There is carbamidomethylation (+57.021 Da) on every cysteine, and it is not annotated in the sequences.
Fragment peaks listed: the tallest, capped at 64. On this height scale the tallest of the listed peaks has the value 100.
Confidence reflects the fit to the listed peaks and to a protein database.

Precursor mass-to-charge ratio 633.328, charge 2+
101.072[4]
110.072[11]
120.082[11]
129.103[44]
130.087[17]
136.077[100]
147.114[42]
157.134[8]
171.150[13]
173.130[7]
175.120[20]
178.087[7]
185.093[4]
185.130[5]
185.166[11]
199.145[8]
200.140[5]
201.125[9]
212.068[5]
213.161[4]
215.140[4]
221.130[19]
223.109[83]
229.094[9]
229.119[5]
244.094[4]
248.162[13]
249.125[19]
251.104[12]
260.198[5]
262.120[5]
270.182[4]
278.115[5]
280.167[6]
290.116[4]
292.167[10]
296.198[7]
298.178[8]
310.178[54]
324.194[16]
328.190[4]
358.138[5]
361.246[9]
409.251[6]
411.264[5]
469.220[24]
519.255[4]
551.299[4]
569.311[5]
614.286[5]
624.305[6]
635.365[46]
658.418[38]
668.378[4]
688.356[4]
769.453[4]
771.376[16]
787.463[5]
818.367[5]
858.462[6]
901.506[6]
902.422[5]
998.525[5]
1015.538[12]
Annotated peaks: 136.08 Imm-Y; 223.11 a2; 129.10 y1-H2O; 147.11 y1; 658.42 y6; 130.09 y1-NH3; 248.16 y2; 251.10 b2; 229.09 int. NN; 201.13 int. SL; 361.25 y3; 298.18 int. PSL; 173.13 int. SL-CO; 280.17 int. PSL-H2O; 901.51 y8; 998.53 y9-NH3; 787.46 y7; 358.14 int. NNE; 411.26 int. PSLL; 278.12 int. YN; 215.14 int. LT; 185.09 int. PS; 769.45 y7-H2O; 244.09 int. NE
Best candidate: SYNNEPSLLTK
Estimated probability: 99%
Modified residues: none
Bond coverage: 7 of 10
Precursor neutral mass: 1264.641 Da
Order not shown by the fragments: S1-Y2, P6-L8

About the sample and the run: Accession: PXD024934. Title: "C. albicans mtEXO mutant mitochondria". Organism: Candida albicans. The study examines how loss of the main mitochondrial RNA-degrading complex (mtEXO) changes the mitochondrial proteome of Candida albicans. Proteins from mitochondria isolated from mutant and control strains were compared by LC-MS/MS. Sample conditions: material: isolated mitochondria; extract: FASP trypsin digest. Digestion protease: trypsin. The spectra come from LTQ Orbitrap Elite, and fragmentation was by HCD.